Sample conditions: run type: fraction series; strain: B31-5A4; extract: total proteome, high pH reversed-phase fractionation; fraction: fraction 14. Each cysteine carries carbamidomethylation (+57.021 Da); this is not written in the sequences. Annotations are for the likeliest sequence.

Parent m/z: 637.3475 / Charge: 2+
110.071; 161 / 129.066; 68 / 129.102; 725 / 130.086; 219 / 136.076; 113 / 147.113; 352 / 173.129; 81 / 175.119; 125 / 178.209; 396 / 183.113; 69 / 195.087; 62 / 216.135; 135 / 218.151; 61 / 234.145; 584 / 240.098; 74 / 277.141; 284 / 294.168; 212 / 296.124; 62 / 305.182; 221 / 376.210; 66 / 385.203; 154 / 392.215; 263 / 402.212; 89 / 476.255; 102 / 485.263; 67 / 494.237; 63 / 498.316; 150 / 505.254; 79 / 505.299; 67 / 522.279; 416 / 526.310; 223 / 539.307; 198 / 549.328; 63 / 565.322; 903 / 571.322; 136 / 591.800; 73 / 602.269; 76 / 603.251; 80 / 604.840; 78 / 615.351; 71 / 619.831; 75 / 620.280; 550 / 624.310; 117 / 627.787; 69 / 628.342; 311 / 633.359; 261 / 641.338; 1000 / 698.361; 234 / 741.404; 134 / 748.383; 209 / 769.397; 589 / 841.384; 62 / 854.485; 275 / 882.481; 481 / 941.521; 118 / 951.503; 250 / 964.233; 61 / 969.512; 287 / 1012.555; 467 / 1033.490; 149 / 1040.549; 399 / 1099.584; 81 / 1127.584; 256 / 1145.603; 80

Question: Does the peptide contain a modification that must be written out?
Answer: Yes, the peptide has deamidation on N6.

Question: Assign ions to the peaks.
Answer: {"b6": 641.338, "y1-H2O": 129.102, "b8": 769.397, "y2": 234.145, "b9": 882.481, "a11": 1012.555, "b11": 1040.549, "y1": 147.113, "prec-H2O(2+)": 628.342, "b10": 969.512, "a9": 854.485, "y4": 392.215, "y7": 633.359, "b12": 1127.584, "b10-H2O": 951.503, "b7": 698.361, "b5": 526.310, "y3": 305.182, "y1-NH3": 130.086, "y8": 748.383, "b8(2+)": 385.203, "a5": 498.316, "y2-H2O": 216.135, "a8": 741.404, "a10": 941.521, "b6-NH3": 624.310, "b10-H2O(2+)": 476.255, "y12-H2O": 1099.584, "y7-H2O": 615.351, "internal GA": 129.066, "b10(2+)": 485.263, "y5": 505.299}

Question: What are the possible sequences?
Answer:
1. RAQGIN(deam)GALSASK | high